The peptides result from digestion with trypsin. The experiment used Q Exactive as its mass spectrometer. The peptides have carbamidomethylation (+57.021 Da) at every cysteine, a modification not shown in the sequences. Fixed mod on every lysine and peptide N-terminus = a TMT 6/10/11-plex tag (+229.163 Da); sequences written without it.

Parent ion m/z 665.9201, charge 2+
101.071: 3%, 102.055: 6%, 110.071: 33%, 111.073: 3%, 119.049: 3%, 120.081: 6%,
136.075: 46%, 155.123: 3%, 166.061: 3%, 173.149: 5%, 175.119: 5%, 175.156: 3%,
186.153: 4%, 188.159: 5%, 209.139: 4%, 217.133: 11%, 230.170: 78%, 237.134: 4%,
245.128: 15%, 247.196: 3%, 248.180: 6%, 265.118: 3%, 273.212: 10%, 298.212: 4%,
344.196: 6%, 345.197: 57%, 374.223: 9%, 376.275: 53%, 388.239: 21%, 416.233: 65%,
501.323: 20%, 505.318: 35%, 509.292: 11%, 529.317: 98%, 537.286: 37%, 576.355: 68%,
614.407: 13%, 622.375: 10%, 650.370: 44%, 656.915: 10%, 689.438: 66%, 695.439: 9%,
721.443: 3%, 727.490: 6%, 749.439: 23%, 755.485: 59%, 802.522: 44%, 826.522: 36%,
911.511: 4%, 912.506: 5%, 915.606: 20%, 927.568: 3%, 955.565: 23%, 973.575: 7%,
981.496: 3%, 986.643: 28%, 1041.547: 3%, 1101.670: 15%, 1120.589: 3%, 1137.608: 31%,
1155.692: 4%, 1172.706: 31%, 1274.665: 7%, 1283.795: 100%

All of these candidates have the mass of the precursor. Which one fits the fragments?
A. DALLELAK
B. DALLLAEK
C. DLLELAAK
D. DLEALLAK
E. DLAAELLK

Best fit: B
Ion types: b and y; matched: 9 for A, 13 for B, 4 for C, 4 for D and 6 for E.

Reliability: 99%
Assigned peaks: 102.055 [Imm-E] | 230.170 [tag ion] | 298.212 [internal-ALL] | 345.197 [b1] | 376.275 [y1] | 388.239 [a2] | 416.233 [b2] | 501.323 [a3] | 505.318 [y2] | 529.317 [b3] | 576.355 [y3] | 656.915 [parent-H2O 2+] | 689.438 [y4] | 727.490 [a5] | 755.485 [b5] | 802.522 [y5] | 826.522 [b6] | 915.606 [y6] | 927.568 [a7] | 955.565 [b7] | 986.643 [y7]